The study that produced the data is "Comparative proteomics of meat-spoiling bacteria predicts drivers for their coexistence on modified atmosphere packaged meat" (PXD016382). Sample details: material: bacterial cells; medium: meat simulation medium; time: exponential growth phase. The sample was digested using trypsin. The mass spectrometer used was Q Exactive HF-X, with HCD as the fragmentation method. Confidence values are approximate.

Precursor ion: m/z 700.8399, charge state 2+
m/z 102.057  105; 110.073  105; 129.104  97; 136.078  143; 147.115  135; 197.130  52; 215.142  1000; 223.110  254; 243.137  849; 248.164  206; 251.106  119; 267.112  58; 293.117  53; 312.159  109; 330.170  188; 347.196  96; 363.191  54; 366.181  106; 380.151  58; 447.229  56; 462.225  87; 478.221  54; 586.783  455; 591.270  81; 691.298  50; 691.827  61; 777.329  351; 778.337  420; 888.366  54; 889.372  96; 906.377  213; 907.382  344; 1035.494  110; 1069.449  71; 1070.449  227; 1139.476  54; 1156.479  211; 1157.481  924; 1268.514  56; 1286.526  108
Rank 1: VEHEESLVDDTK
Probability: 0.99
Precursor mass error: +13.2 ppm; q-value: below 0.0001; Organism: Leuconostoc gelidum; Precursor neutral mass: 1399.665 Da; Order not shown by the fragments: V1-E2, E4-V8
Peak identities:
586.783,y10 2+
248.164,y2
147.115,y1
1035.494,y9
366.181,b3
102.057,immonium E
110.073,immonium H
129.104,y1-H2O
691.827,precursor-H2O 2+
478.221,y4
363.191,y3
Another precursor seems to contribute: LESYEGEEDAEK [z=2] - b2 243.137, b3 330.170, y3 347.196, y4 462.225, y5 591.270, y8 906.377, y9 1069.449, y10 1156.479